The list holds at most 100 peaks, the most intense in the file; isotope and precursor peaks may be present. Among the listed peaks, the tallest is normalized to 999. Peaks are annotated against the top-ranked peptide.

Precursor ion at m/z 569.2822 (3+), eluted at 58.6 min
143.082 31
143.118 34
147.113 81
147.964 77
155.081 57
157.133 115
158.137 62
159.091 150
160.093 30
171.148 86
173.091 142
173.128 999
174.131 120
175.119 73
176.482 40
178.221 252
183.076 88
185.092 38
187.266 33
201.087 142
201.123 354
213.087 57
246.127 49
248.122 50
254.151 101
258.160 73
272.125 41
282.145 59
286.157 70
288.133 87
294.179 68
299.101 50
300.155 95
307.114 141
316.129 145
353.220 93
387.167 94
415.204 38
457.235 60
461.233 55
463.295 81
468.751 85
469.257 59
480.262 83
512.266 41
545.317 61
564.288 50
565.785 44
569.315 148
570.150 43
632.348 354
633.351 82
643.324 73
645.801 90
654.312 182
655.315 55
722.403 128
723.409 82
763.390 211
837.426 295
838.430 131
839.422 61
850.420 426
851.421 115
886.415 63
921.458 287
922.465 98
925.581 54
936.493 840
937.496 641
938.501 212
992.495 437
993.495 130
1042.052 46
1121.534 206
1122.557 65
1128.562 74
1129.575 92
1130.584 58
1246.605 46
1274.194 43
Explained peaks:
992.50	y8
850.42	y6
632.35	y4
921.46	y7
763.39	y5
1121.53	y9
654.31	y10++
159.09	W immonium
201.09	b2
173.09	a2
993.50	y8 13C
851.42	y6 13C
922.47	y7 13C
300.16	b3
387.17	WEA internal
645.80	y10-NH3++
183.08	b2-H2O
633.35	y4 13C
175.12	y1
545.32	y3
282.15	b3-H2O
461.23	y7++
272.13	EAA internal
160.09	W immonium 13C
Potential peptides:
- EAVVWEAASMSQK[GG]R (prob. 0.99)
Modifications: a diglycine remnant of ubiquitin on K13; Matched intensity: 34%; Backbone bonds with an ion: 11 of 13; Protein: Nucleolar protein 6 (NOL6, Q9H6R4); Location: 599-612; Precursor neutral mass: 1704.825 Da; Residues the ladder does not order: E1-A2, Q12-K13

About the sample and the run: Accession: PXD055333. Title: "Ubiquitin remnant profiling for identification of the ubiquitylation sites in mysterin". The sample material stems from Homo sapiens. Experimental condition: strain: HEK293T; material: cells; genotype: mysterin wild type overexpression; extract: K-ε-GG ubiquitin remnant peptide enrichment. Proteins were digested with trypsin. Acquisition details: instrument Orbitrap Fusion Lumos, fragmentation HCD.